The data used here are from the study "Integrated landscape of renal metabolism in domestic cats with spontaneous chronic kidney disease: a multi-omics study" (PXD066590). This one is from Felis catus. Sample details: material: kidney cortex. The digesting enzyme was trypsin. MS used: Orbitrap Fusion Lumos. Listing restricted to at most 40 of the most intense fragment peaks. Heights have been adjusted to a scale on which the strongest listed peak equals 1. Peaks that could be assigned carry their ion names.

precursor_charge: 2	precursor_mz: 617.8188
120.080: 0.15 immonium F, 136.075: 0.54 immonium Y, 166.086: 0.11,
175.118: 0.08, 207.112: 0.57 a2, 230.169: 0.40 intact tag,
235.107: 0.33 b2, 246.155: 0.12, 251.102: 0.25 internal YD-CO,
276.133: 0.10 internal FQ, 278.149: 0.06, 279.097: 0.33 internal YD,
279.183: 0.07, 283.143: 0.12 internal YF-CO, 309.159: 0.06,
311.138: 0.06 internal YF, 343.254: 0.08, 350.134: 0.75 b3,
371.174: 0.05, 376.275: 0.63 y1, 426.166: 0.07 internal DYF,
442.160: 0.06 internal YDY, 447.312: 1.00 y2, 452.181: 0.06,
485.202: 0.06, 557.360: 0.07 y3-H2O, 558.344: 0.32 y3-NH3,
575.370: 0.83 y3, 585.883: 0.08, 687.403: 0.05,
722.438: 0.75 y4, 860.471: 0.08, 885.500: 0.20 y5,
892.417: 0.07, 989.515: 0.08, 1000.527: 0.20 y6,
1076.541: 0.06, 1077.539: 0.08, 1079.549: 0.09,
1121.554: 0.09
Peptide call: AYDYFQAK[+229.1629]
Conf.: confident, 99%
PTMs: a TMT 6/10/11-plex tag on K8
Chemical formula: C56[13C]4H84N11[15N]O16
Monoisotopic mass: 1233.6233 Da
Mass error: -0.2 ppm
Intensity explained: 84%
Cleavages seen: 6 of 7
Protein match: PDZ domain-containing protein (PDZK1, A0ABI7ZKX1)
Residues: 532-539
Observed mass: 1233.623 Da